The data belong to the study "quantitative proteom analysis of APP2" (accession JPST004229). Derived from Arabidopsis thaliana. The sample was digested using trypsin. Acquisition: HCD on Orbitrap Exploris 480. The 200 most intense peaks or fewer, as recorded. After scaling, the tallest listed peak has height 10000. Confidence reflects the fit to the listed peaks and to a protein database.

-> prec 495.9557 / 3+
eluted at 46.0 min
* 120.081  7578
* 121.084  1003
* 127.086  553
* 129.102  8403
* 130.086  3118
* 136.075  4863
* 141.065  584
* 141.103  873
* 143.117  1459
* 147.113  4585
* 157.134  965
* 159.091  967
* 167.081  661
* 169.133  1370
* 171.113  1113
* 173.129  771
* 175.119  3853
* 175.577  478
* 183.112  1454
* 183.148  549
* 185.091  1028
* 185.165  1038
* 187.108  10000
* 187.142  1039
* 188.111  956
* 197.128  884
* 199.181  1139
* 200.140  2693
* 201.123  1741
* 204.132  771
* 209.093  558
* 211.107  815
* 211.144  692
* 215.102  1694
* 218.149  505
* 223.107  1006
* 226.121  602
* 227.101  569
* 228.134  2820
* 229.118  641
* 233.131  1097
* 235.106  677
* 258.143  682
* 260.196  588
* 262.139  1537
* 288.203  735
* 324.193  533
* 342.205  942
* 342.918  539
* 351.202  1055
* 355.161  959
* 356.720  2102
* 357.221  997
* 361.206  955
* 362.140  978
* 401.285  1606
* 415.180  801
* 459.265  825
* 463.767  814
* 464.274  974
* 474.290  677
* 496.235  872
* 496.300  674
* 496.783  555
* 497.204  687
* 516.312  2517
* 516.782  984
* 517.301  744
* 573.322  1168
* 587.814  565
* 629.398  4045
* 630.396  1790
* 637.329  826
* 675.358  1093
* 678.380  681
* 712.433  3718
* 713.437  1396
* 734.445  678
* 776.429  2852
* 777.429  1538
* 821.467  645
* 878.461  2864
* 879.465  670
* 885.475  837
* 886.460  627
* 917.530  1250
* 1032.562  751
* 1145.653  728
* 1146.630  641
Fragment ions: y1 at 147.113; y2 at 262.139; y3 at 361.206; y4 at 474.290; y8 at 917.530; y8^2+ at 459.265; y9 at 1032.562; y9^2+ at 516.782; y10 at 1145.653; y10^2+ at 573.322; b2 at 228.134; y1-H2O at 129.102; y1-NH3 at 130.086; y12-NH3^2+ at 678.380; b2-NH3 at 211.107; b3-NH3 at 324.193; a2 at 200.140
Assignment: INLLDSKDLIVDK (99%)
PTMs: none
Chemical formula: C66H116N16O22
Theoretical neutral mass: 1484.8450 Da
Error: +0.2 ppm
Explained intensity: 24%
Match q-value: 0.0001
Stretches of unproven order: I1-N2, S6-L9
Looks chimeric with: DVM[+15.9949]LDLLR (2+), giving y1 at 175.119; b2 at 215.102; y2 at 288.203; b3 at 362.140; y3 at 401.285; y4 at 516.312; y5 at 629.398; y6 at 776.429